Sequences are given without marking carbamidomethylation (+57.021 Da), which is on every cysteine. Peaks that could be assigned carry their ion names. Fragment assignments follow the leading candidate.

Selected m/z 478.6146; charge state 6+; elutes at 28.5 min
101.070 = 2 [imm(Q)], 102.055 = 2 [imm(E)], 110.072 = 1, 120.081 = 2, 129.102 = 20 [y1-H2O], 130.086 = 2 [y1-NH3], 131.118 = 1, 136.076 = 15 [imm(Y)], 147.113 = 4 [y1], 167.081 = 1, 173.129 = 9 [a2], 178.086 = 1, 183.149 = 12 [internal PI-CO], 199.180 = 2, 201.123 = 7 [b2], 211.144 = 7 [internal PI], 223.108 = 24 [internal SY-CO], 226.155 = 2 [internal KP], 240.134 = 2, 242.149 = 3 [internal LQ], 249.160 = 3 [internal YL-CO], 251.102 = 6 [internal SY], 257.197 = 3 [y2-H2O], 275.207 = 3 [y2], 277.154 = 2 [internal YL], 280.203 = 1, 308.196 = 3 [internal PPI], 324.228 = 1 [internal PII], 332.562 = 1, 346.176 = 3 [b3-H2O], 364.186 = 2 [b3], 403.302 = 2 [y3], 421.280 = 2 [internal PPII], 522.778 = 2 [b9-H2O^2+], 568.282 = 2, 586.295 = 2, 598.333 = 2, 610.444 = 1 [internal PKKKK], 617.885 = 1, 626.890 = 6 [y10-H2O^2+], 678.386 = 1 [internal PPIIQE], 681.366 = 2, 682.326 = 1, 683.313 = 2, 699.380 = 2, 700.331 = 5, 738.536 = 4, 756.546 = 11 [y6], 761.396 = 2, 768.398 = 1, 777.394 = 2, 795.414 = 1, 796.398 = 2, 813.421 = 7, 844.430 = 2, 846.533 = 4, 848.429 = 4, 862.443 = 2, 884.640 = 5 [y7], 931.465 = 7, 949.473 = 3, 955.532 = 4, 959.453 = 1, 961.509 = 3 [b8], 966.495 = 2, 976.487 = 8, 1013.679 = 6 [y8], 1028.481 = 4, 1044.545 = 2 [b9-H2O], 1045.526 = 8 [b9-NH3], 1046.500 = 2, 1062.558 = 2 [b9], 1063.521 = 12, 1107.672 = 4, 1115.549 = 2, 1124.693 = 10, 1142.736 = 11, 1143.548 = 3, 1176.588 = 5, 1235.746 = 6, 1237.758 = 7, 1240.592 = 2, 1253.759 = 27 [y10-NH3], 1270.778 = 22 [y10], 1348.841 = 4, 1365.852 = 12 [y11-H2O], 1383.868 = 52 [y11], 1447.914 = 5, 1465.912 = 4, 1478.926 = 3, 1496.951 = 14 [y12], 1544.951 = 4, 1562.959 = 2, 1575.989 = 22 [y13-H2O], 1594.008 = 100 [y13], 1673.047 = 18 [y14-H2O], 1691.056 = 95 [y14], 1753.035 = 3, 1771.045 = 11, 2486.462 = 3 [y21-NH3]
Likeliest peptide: ISYLQREATNPPIIQEEKPKKKKK
Probability: 0.99
Mass error: -0.0 ppm; Share of listed intensity explained: 74%; Bonds covered: 15 of 23; Protein's organism: Mus musculus; Measured neutral mass: 2865.644 Da; Residues whose order the peaks leave open: I1-S2, L4-A8, Q15-E16, P19-K21

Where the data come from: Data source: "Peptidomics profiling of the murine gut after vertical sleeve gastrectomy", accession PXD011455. Origin (species): Mus musculus. Sample details: extract: 80% acetonitrile supernatant, HLB solid phase extraction, reduced and alkylated peptides. Digestion: none; peptides measured without protease treatment. Measurements were performed with Q Exactive as the instrument.